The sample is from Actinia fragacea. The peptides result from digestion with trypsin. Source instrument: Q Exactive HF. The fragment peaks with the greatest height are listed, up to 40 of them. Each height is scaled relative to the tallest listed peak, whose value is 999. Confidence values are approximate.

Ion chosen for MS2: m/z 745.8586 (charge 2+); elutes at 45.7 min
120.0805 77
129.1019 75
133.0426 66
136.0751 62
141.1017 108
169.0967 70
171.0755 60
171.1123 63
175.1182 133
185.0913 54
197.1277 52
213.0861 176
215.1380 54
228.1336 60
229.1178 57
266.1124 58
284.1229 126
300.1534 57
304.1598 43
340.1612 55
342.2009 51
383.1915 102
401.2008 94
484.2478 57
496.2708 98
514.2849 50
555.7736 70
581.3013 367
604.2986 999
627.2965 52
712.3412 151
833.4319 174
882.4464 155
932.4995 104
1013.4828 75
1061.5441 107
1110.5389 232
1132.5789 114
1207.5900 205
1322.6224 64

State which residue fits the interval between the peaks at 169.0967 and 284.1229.
The peaks are 115.0262 apart, matching aspartate (D) with residue mass 115.0269.

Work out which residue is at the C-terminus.
R, arginine.

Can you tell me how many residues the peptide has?
14 residues in total.

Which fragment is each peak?
604.2986 -> y11++ | 581.3013 -> y5 | 1110.5389 -> y10 | 1207.5900 -> y11 | 213.0861 -> int. PD | 882.4464 -> y8 | 712.3412 -> y6 | 175.1182 -> y1 | 284.1229 -> b3 | 141.1017 -> a2 | 1013.4828 -> y9 | 169.0967 -> b2 | 555.7736 -> y10++ | 1322.6224 -> y12 | 171.1123 -> int. GI | 266.1124 -> b3-H2O | 484.2478 -> y4 | 185.0913 -> int. PD-CO | 627.2965 -> int. PPMGIM

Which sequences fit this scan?
- APDPPMGIMPPPDR (prob. 99%)

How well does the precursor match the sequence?
The theoretical m/z is 745.8602, which gives an error of -2.1 ppm.

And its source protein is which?
Far upstream element-binding protein 3-like isoform X1 (LOC116290080, A0A6P8H924, Actinia tenebrosa), residues 148 to 161.

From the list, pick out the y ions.
y1, y4, y5, y6, y8, y9, y10, y11 and y12.